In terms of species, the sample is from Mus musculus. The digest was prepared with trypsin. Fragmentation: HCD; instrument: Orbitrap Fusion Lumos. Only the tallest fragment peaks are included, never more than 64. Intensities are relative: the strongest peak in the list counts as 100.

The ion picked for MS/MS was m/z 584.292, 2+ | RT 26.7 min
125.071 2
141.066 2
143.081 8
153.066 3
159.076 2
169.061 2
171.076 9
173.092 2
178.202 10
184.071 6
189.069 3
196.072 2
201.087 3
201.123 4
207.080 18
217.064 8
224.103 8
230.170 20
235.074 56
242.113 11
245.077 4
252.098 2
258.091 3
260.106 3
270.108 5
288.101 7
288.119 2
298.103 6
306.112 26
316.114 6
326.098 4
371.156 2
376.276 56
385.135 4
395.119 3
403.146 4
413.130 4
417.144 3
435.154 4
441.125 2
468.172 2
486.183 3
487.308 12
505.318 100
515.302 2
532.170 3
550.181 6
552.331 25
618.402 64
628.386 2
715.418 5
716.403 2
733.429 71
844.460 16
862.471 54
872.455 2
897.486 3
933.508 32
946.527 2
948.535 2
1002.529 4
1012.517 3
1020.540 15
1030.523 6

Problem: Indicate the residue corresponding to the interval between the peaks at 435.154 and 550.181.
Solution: A difference of 115.027 is observed; it matches aspartate (D), residue mass 115.027.

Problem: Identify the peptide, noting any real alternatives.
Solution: M(ox)SAEDIEK(tmt) (secure, 99%)

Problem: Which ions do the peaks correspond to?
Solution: 141.066 (internal SA-H2O), 159.076 (internal SA), 171.076 (b2-CH4SO), 173.092 (internal AE-CO), 201.087 (internal AE), 207.080 (a2), 217.064 (b2-H2O), 230.170 (whole tag), 235.074 (b2), 242.113 (b3-CH4SO), 245.077 (internal ED), 270.108 (internal SAE-H2O), 288.101 (b3-H2O), 288.119 (internal SAE), 298.103 (internal AED-H2O), 306.112 (b3), 316.114 (internal AED), 371.156 (b4-CH4SO), 376.276 (y1), 403.146 (internal SAED), 417.144 (b4-H2O), 435.154 (b4), 486.183 (b5-CH4SO), 487.308 (y2-H2O), 505.318 (y2), 532.170 (b5-H2O), 550.181 (b5), 618.402 (y3), 715.418 (y4-H2O), 716.403 (y4-NH3), 733.429 (y4), 844.460 (y5-H2O), 862.471 (y5), 933.508 (y6), 1002.529 (y7-H2O), 1020.540 (y7)

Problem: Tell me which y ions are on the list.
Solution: y1, y2, y3, y4, y5, y6 and y7.

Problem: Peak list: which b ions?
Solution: b2, b3, b4 and b5.

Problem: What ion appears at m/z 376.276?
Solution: m/z 376.276 is assigned as y1, that is, the last residue (K), charge 1+.